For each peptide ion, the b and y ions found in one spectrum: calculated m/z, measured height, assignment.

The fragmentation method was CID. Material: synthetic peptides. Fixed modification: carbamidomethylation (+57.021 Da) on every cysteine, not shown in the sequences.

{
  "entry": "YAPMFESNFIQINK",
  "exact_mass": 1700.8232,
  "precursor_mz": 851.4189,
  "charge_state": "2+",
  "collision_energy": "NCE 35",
  "mz": [261.156,332.160,374.240,463.201,482.267,502.298,610.269,615.382,620.322,734.369,739.312,762.451,769.887,826.344,876.494,940.387,963.526,1087.455,1092.568,1200.539,1239.637,1328.598,1370.677,1441.682,1467.730,1538.767,1555.725],
  "ab": [1,1,3,1,1,6,3,4,1,100,3,2,2,1,2,1,5,2,6,5,6,4,1,5,2,1,2],
  "assignment": ["y2","b3","y3","b4","y8^2","y4","b5","y5","y10^2","y12^2","b6","y6","y13^2","b7","y7","b8","y8","b9","y9","b10","y10","b11","y11","b12","y12","y13","b13"]
}

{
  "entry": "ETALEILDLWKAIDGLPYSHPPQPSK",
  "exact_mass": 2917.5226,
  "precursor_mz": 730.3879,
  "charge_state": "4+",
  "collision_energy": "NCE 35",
  "mz": [231.098,234.145,293.156,302.135,327.184,331.198,395.714,415.219,417.556,436.563,439.230,459.256,512.600,520.762,536.279,544.261,556.309,569.288,578.977,625.830,641.004,653.362,654.341,657.345,678.698,692.380,711.854,717.041,748.922,768.396,770.429,788.414,790.421,803.915,806.435,820.765,834.946,863.451,873.139,877.453,885.456,891.488,895.802,896.818,924.813,930.501,940.014,961.002,998.540,1017.544,1021.546,1040.516,1075.057,1131.599,1133.591,1137.569,1182.118,1184.620,1230.644,1250.653,1252.663,1294.673,1307.674,1312.715,1344.723,1383.752,1386.716,1422.701,1496.836],
  "ab": [1,1,1,1,1,2,1,3,1,1,1,1,6,1,1,3,1,47,22,6,14,8,41,5,17,18,57,100,9,12,14,1,2,19,1,3,2,1,28,2,3,4,2,47,2,2,1,3,2,1,1,1,2,1,1,2,1,2,1,1,1,1,1,1,1,2,1,1,1],
  "assignment": ["b2","y2","y8^3","b3","y6^2","y3","y7^2","b4","y11^3","y12^3","y8^2","y4","y14^3","y9^2","y15^3","b5","y5","y10^2","y16^3","y11^2","y17^3","y6","y12^2","b6","y18^3","b12^2","y13^2","y19^3","b13^2","y14^2","b7","b21^3","y7","y15^2","b14^2","b22^3","b15^2","b23^3","y23^3","y8","b8","b16^2","b24^3","y24^3","b25^3","y25^3","b17^2","y17^2","b9","y18^2","b18^2","y9","y19^2","y20^2","b20^2","y10","b21^2","b10","b22^2","y11","y22^2","b23^2","y12","b11","y24^2","b12","b25^2","y13","b13"]
}

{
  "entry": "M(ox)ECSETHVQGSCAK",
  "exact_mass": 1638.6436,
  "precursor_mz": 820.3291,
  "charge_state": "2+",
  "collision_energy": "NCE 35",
  "mz": [277.085,378.181,437.116,443.714,446.152,465.213,522.234,524.148,558.759,559.716,588.226,602.275,650.293,653.191,682.290,711.758,746.811,747.276,749.361,754.238,886.420,891.297,987.468,990.366,1116.510,1118.424,1175.446,1203.542,1262.478,1363.573,1422.508,1492.615,1493.545],
  "ab": [5,18,25,2,1,16,78,2,1,1,1,5,83,9,100,3,14,14,80,13,92,38,88,93,23,69,10,37,9,19,5,1,10],
  "assignment": ["b2","y3","b3","y8^2","b7^2","y4","y5","b4","y10^2","b9^2","b10^2","y11^2","y6","b5","y12^2","b12^2","y13^2","b13^2","y7","b6","y8","b7","y9","b8","y10","b9","b10","y11","b11","y12","b12","y13","b13"]
}

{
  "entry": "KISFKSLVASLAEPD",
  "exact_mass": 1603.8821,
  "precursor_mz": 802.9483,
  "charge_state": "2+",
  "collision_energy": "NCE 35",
  "mz": [231.098,242.186,329.218,360.140,431.177,452.287,476.287,487.805,531.321,544.261,565.309,587.863,604.382,623.382,631.293,638.843,682.359,687.903,691.414,702.330,736.430,738.901,804.498,903.566,914.483,974.603,1001.515,1061.635,1129.610,1174.719,1245.757,1276.678,1363.710,1374.799,1471.852,1476.794],
  "ab": [12,1,1,3,1,1,3,1,1,3,1,7,7,9,8,6,1,90,2,10,26,3,1,26,2,19,1,8,2,14,22,2,5,100,1,2],
  "assignment": ["y2","b2","b3","y3","y4","b8^2","b4","b9^2","b10^2","y5","y11^2","b11^2","b5","b12^2","y6","y12^2","y13^2","b13^2","b6","y7","b14^2","y14^2","b7","b8","y9","b9","y10","b10","y11","b11","b12","y12","y13","b13","b14","y14"]
}

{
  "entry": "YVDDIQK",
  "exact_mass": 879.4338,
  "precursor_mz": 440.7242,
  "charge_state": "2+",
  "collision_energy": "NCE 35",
  "mz": [147.113,263.139,275.171,309.658,359.193,378.166,388.255,493.193,503.282,606.277,618.309,717.378,734.336],
  "ab": [1,26,1,1,1,2,2,1,3,1,100,7,3],
  "assignment": ["y1","b2","y2","y5^2","y6^2","b3","y3","b4","y4","b5","y5","y6","b6"]
}

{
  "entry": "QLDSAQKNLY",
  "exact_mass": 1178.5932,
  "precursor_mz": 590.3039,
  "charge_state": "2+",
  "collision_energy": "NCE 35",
  "mz": [182.081,242.150,295.165,333.184,357.177,368.703,386.203,409.208,412.219,443.225,444.209,499.767,515.246,526.275,537.303,643.305,665.362,736.399,771.400,823.431,885.442,938.458,998.527,1051.542],
  "ab": [12,5,7,1,5,1,2,6,9,16,3,100,5,1,12,13,9,5,9,9,10,14,12,1],
  "assignment": ["y1","b2","y2","y5^2","b3","y6^2","b7^2","y3","y7^2","b8^2","b4","b9^2","b5","y9^2","y4","b6","y5","y6","b7","y7","b8","y8","b9","y9"]
}

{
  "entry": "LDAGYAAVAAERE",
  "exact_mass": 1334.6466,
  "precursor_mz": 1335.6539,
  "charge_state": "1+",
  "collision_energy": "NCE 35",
  "mz": [433.204,504.241,520.240,575.278,591.277,662.314,674.347,745.384,761.383,816.421,832.420,903.457,979.484,1032.500,1036.506,1107.543,1188.601,1222.570],
  "ab": [1,1,1,1,1,1,1,1,1,1,1,1,1,1,1,100,4,1],
  "assignment": ["y3","y4","b5","y5","b6","b7","y6","y7","b8","y8","b9","b10","y9","b11","y10","y11","b12","y12"]
}

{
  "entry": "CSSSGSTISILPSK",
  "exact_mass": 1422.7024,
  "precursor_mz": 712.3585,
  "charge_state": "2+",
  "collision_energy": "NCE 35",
  "mz": [234.145,248.070,331.198,335.102,379.245,422.134,444.282,473.284,479.155,545.311,557.366,566.188,588.827,632.343,644.398,667.235,757.482,780.319,858.529,867.351,945.562,980.435,1002.583,1089.615,1093.519,1176.647,1190.572,1263.679,1277.604],
  "ab": [5,9,100,5,1,6,82,1,3,1,10,4,2,5,60,3,15,12,19,6,26,20,30,24,57,34,2,1,4],
  "assignment": ["y2","b2","y3","b3","y7^2","b4","y4","y9^2","b5","y11^2","y5","b6","y12^2","y13^2","y6","b7","y7","b8","y8","b9","y9","b10","y10","y11","b11","y12","b12","y13","b13"]
}

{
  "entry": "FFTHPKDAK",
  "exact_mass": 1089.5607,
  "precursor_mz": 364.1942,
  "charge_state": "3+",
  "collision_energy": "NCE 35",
  "mz": [147.113,167.092,218.150,231.140,267.129,279.666,295.144,333.177,348.195,379.703,396.192,398.719,437.216,461.272,472.253,472.735,533.251,558.325,630.303,695.383,758.398,796.431],
  "ab": [3,1,67,1,64,24,24,1,5,1,1,100,75,1,83,83,7,16,1,1,1,1],
  "assignment": ["y1","y3^2","y2","y4^2","b4^2","y5^2","b2","y3","y6^2","b6^2","b3","y7^2","b7^2","y4","y8^2","b8^2","b4","y5","b5","y6","b6","y7"]
}

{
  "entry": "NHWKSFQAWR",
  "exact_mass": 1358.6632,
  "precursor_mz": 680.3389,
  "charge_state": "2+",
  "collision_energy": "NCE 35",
  "mz": [252.109,327.161,354.185,361.198,432.235,438.188,464.725,500.243,554.788,560.294,566.283,593.283,623.317,653.315,707.362,794.394,800.384,922.489,928.442,999.480,1108.569,1185.559],
  "ab": [46,1,1,6,13,44,2,5,20,16,12,8,53,94,16,81,5,82,7,3,100,15],
  "assignment": ["b2","b5^2","y5^2","y2","y3","b3","b7^2","b8^2","y8^2","y4","b4","b9^2","y9^2","b5","y5","y6","b6","y7","b7","b8","y8","b9"]
}

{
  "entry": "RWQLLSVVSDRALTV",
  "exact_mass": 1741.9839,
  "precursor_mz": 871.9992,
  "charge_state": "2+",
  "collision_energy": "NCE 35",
  "mz": [332.218,343.188,381.211,403.255,442.261,471.246,480.280,523.796,535.311,559.356,580.338,584.330,636.880,670.875,674.383,697.414,706.394,761.415,762.936,784.446,813.460,860.484,883.515,959.552,982.583,1046.584,1069.615,1159.668,1184.642,1272.752,1400.811,1524.865,1586.890],
  "ab": [1,3,2,1,2,3,1,2,1,84,1,5,1,38,3,18,8,7,12,13,43,5,10,5,21,10,6,7,100,6,4,1,12],
  "assignment": ["y3","b2","y7^2","y4","b7^2","b3","y9^2","y10^2","b9^2","y5","y11^2","b4","y12^2","b11^2","y6","b5","b12^2","y7","b13^2","b6","b14^2","y8","b7","y9","b8","y10","b9","y11","b10","y12","y13","b13","y14"]
}